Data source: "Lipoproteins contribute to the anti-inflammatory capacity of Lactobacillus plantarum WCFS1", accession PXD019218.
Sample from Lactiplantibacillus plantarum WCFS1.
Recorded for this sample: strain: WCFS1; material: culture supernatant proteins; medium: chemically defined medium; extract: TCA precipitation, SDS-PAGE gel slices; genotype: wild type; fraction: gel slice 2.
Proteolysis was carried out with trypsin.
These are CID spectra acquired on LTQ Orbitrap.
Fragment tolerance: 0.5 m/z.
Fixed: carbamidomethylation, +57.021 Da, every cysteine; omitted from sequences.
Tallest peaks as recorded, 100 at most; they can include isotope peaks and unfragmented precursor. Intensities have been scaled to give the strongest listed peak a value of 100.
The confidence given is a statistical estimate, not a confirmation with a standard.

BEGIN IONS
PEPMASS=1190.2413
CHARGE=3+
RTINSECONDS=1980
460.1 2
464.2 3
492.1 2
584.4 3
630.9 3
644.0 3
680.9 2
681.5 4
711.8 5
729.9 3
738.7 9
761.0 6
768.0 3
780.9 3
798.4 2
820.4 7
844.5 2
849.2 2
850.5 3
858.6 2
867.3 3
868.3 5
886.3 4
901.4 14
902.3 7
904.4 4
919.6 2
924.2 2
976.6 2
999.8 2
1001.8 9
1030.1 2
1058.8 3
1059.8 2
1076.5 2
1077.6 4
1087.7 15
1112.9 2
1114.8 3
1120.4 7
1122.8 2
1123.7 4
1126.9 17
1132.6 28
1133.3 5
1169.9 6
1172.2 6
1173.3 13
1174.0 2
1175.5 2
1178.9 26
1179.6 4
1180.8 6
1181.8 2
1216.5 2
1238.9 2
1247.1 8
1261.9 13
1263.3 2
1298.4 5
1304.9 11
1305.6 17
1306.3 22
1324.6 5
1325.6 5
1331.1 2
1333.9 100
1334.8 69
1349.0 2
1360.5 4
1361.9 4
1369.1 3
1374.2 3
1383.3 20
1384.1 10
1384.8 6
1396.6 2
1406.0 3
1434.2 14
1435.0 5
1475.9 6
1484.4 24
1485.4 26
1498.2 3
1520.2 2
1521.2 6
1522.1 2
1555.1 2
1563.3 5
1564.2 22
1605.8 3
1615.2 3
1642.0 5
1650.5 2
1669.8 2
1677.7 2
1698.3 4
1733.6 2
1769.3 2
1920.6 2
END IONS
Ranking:
  SSPATSATTVGSYNAGDTVYYN[Deamidated]GKVTTNGQTWLR 60%
  SSPATSATTVGSYNAGDTVYYNGKVTTN[Deamidated]GQTWLR 30%
  SSPATSATTVGSYNAGDTVYYNGKVTTNGQ[Deamidated]TWLR 5%
Organism: Lactiplantibacillus plantarum
Peak identities (best match): 1175.5 -> y10 | 738.7 -> y13++ +N[Deamidated]GK | 901.4 -> y15++ +YY | 1001.8 -> y17++ +TV | 1087.7 -> y19++ +GD | 1261.9 -> y22++ +YNA | 1305.6 -> y23++ +S | 1333.9 -> y24++ +G | 1383.3 -> y25++ +V | 1484.4 -> y27++ +TT | 1563.3 -> y29++ +SA | 1132.6 -> y32+++ +PAT | 1324.6 -> b14 | 1247.1 -> b25++